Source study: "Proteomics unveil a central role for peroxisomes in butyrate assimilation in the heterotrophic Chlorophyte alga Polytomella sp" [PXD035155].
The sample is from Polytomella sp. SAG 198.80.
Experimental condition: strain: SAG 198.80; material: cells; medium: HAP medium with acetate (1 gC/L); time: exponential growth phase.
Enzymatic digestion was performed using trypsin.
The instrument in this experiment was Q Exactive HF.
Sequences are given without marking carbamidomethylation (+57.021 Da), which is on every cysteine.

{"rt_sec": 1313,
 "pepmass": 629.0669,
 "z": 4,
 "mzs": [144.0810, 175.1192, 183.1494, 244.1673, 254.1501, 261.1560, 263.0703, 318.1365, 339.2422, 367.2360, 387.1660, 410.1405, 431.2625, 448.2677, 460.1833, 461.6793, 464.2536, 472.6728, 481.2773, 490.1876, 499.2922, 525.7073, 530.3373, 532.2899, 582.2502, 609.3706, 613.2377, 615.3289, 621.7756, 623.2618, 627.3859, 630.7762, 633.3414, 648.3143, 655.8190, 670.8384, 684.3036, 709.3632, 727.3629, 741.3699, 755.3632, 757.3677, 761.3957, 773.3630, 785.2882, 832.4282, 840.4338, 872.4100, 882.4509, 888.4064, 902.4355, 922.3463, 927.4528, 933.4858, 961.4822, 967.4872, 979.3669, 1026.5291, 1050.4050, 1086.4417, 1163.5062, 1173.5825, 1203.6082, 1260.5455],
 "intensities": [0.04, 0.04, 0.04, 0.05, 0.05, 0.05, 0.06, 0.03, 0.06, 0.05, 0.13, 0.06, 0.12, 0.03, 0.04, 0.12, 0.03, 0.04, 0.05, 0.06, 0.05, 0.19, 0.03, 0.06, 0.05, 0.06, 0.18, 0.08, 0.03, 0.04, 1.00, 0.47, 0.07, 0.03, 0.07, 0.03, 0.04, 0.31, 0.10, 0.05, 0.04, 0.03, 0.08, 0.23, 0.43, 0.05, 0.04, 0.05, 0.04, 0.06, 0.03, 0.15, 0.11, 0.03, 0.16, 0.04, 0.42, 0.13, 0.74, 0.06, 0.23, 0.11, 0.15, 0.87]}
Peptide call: VREFTQAEIEHFVSEDKSHPK, 0.90
Formula: C111H169N31O36
Monoisotopic mass: 2512.2347 Da
Matched intensity: 15%
Measured neutral mass: 2512.238 Da
Order not shown by the fragments: V1-F4, I9-E10, E15-H19, P20-K21
Fragment matches:
- y2, 244.1673
- y7, 840.4338
- y8, 927.4528
- y9, 1026.5291
- y10, 1173.5825
- y11++, 655.8190
- b4, 532.2899
- b5, 633.3414
- b6, 761.3957
- b7, 832.4282
- b8, 961.4822
- b10, 1203.6082
- b11++, 670.8384
- b19+++, 757.3677
- b5-H2O, 615.3289
- a8, 933.4858